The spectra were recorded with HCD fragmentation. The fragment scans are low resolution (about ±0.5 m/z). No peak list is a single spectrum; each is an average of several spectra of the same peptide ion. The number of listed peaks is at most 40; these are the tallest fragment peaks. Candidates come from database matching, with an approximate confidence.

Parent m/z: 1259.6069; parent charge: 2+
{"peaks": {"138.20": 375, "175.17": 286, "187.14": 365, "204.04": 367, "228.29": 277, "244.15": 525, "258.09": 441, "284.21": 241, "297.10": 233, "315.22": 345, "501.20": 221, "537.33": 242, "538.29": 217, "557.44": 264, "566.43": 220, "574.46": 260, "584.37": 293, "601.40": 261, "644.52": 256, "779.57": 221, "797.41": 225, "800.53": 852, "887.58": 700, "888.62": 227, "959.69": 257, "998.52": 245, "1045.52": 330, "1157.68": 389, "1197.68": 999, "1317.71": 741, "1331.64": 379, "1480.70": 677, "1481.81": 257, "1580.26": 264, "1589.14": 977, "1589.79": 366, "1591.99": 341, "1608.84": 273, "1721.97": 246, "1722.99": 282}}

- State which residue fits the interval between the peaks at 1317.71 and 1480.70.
  They sit 162.99 apart, and that matches tyrosine (Y) (residue mass 163.06).

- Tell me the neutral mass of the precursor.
  From (m/z − 1.00728) × 2 we get 2517.199 Da.

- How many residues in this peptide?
  24 residues.

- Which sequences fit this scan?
    INATNSPVLQYC[Carbamidomethyl]GGGVSPEMQAPK (0.99)

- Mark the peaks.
  228.29: b2, 244.15: y2, 315.22: y3, 557.44: y5-NH3, 574.46: y5, 584.37: b6-NH3, 601.40: b6, 779.57: b8-H2O, 797.41: b8, 800.53: y7, 887.58: y8, 888.62: y8 isotope, 959.69: y18++, 1157.68: y12, 1317.71: y13, 1480.70: y14, 1481.81: y14 isotope, 1608.84: y15, 1721.97: y16, 1722.99: y16 isotope

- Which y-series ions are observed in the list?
  y2, y3, y5, y7, y8, y12, y13, y14, y15, y16 and y18.

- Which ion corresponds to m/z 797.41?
  Ion b8 is the peak at m/z 797.41: the first 8 residues (INATNSPV), charge 1+.

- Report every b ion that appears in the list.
  b2, b6 and b8.